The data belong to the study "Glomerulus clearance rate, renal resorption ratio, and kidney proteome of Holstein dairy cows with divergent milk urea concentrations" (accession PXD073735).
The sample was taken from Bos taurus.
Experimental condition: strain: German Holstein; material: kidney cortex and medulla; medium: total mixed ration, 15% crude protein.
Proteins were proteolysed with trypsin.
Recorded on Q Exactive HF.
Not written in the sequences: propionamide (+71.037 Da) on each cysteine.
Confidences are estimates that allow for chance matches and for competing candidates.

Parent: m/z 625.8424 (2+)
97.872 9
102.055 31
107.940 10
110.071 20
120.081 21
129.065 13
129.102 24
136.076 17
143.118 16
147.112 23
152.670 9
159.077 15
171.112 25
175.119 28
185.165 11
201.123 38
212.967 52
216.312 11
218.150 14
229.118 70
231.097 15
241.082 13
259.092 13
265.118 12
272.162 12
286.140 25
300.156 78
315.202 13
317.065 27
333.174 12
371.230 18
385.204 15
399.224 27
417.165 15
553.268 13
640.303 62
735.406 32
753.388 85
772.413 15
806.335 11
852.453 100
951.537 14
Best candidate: LDAVVISTNYR, very high
PTMs: none
Chemical formula: C55H91N15O18
Monoisotopic mass: 1249.6667 Da
Precursor error: +2.9 ppm
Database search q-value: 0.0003
Protein match: Arylacetamide deacetylase (AADAC, Q0P5B7)
Location: 136-146
Peak assignments:
* 852.45 = y7
* 753.39 = y6
* 300.16 = b3
* 229.12 = b2
* 640.30 = y5
* 201.12 = a2
* 175.12 = y1
* 399.22 = b4
* 286.14 = internal DAV
* 171.11 = internal AV
* 371.23 = a4
* 136.08 = Imm-Y
* 143.12 = internal AV-CO
* 951.54 = y8
* 553.27 = y4
* 272.16 = a3